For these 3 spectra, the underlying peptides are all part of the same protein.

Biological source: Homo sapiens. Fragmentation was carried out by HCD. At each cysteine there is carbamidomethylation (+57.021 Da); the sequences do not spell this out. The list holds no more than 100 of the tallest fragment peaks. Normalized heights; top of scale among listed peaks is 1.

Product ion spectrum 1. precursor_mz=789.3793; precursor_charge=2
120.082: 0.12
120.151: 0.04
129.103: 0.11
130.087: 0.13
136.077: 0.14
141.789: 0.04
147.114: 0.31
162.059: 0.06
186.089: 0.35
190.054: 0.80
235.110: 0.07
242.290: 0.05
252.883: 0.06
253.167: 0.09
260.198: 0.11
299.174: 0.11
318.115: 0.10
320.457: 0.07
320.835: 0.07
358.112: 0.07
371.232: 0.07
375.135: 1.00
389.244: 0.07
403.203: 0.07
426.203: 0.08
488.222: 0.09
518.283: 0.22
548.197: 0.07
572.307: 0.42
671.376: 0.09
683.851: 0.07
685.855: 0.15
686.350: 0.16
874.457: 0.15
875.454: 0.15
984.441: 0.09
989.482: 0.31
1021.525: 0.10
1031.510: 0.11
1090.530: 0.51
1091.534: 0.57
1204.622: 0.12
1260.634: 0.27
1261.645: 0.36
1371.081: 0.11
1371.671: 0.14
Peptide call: (+42.01)-M(+15.99)QGLTDDQIEELK 99%
Annotated peaks: 129.10 [y1-H2O], 130.09 [y1-NH3], 147.11 [y1], 162.06 [a1], 186.09 [QG internal], 190.05 [b1], 260.20 [y2], 299.17 [QGL internal], 318.12 [b2], 358.11 [b3-NH3], 371.23 [y3-H2O], 375.14 [b3], 389.24 [y3], 488.22 [b4], 518.28 [y4], 685.86 [y12-H2O 2+], 686.35 [y12-NH3 2+], 874.46 [y7], 875.45 [y7 13C], 989.48 [y8], 1090.53 [y9], 1091.53 [y9 13C], 1260.63 [y11], 1261.65 [y11 13C], 1371.67 [y12-NH3]

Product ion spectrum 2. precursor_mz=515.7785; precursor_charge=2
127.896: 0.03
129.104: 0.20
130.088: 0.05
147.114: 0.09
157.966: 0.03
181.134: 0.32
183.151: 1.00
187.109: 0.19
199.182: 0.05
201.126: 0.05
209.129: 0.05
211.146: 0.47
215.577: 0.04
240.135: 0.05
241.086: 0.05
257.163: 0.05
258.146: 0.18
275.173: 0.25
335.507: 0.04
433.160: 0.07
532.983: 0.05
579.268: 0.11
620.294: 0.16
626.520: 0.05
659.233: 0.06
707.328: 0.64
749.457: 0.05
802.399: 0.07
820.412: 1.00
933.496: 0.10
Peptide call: PIISSEEQK 99%
Annotated peaks: 129.10 [y1-H2O], 130.09 [y1-NH3], 147.11 [y1], 183.15 [a2], 201.13 [IS internal], 211.15 [b2], 257.16 [y2-H2O], 258.15 [y2-NH3], 275.17 [y2], 433.16 [SSEE internal], 620.29 [y5], 707.33 [y6], 802.40 [y7-H2O], 820.41 [y7], 933.50 [y8]

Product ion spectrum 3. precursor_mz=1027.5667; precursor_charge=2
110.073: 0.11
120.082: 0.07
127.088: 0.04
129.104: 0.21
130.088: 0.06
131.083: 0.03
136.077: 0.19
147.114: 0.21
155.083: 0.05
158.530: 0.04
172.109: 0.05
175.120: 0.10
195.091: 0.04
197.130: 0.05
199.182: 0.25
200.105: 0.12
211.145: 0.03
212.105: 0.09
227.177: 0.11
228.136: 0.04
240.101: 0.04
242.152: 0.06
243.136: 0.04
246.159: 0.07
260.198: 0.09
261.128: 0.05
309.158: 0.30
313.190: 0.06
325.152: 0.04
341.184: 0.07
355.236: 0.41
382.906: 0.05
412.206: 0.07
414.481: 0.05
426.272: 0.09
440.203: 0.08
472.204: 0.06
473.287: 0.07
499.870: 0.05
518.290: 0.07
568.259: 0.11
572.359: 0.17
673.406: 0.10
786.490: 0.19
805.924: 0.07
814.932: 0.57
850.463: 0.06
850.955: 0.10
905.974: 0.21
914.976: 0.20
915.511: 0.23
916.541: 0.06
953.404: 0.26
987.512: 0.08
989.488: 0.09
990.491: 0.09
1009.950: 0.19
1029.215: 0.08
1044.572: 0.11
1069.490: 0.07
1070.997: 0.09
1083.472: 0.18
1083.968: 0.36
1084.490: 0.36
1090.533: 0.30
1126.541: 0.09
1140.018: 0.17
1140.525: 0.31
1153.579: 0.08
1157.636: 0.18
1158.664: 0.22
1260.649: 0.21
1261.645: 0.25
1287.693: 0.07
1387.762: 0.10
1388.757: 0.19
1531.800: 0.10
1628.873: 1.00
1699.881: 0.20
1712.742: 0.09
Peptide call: LLQAPGSTELEELTVQVAR 99%
Annotated peaks: 175.12 [y1], 199.18 [a2], 227.18 [b2], 246.16 [y2], 313.19 [LQA internal], 355.24 [b3], 426.27 [b4], 472.20 [PGSTE internal], 473.29 [y4], 572.36 [y5], 673.41 [y6], 786.49 [y7], 805.92 [y15-H2O 2+], 814.93 [y15 2+], 850.46 [y16 2+], 905.97 [y17-NH3 2+], 915.51 [y8], 1044.57 [y9], 1157.64 [y10], 1387.76 [y12], 1531.80 [y14], 1628.87 [y15], 1699.88 [y16]

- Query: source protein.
  Cilia- and flagella-associated protein 298 (CFAP298, P57076).

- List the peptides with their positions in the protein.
  LLQAPGSTELEELTVQVAR (15-33), MQGLTDDQIEELK (62-74), PIISSEEQK (232-240).

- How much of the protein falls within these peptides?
  The protein has 290 residues and they cover 41 of them (14%).